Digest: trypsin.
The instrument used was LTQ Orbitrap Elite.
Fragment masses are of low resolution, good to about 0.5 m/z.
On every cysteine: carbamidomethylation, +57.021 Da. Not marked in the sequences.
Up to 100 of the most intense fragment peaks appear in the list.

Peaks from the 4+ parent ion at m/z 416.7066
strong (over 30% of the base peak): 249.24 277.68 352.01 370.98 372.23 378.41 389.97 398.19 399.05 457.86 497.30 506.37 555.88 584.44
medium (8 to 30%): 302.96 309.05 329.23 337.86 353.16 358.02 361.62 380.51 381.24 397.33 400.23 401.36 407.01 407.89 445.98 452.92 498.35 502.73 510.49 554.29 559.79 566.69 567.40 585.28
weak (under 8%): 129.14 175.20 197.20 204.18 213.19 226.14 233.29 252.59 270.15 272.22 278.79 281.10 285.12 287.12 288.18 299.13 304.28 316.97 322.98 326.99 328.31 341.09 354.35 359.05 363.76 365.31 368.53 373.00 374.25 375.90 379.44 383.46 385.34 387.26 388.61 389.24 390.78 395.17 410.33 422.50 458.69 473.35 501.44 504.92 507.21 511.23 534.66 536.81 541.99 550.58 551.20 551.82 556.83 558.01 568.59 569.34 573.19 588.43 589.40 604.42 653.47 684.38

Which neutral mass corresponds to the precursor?
Mass (neutral) 1662.797 Da, computed as (m/z − 1.00728) × 4.

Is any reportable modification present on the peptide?
No reportable modification.

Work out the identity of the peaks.
y1 at 175.20, y2 at 272.22, y3 at 329.23, y5 at 497.30, y5(2+) at 249.24, y6 at 554.29, y6(2+) at 277.68, y7 at 653.47, y10(2+) at 452.92, b4 at 389.24, b10(2+) at 457.86, b11(2+) at 506.37, b12(2+) at 555.88, b13(2+) at 584.44, b13(3+) at 389.97, y5 13C at 498.35

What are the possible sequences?
  GHHGDQGAPGPVGPAGPR (confidence 99%)

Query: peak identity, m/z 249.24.
m/z 249.24 represents y5(2+), namely the last 5 residues (PAGPR), charge 2+.